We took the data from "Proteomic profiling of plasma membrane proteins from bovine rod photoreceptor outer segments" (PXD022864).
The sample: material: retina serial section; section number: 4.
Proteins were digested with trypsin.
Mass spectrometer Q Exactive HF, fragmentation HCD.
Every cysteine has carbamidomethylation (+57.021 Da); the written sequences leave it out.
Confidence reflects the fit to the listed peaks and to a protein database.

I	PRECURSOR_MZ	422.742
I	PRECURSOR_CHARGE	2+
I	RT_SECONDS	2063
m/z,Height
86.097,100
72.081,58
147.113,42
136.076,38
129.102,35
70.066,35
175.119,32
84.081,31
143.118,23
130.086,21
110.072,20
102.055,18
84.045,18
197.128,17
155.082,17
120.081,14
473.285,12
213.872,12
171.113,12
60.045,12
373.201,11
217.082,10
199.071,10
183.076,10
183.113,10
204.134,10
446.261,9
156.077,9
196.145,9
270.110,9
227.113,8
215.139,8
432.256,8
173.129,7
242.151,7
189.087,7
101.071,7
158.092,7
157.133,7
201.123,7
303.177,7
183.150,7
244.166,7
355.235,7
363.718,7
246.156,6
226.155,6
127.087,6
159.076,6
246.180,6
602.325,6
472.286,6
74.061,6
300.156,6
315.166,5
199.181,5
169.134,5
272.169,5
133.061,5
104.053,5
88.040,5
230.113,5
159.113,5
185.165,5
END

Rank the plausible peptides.
* VAEVLEGK 95%

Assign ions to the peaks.
  72.081 Imm-V
  84.045 Imm-E-H2O
  84.081 Imm-K-NH3
  86.097 Imm-L/I
  102.055 Imm-E
  129.102 y1-H2O+
  130.086 y1-NH3+
  143.118 a2+
  147.113 y1+
  171.113 b2+
  204.134 y2+
  300.156 b3+
  315.166 y3-H2O+
  446.261 y4+

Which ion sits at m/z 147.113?
The ion y1+ accounts for m/z 147.113: the last residue (K), charge 1+.

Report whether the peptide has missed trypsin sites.
The peptide contains none.

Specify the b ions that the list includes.
b2 and b3.

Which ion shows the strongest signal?
m/z 86.097 is assigned as Imm-L/I, that is, the immonium ion of leucine or isoleucine.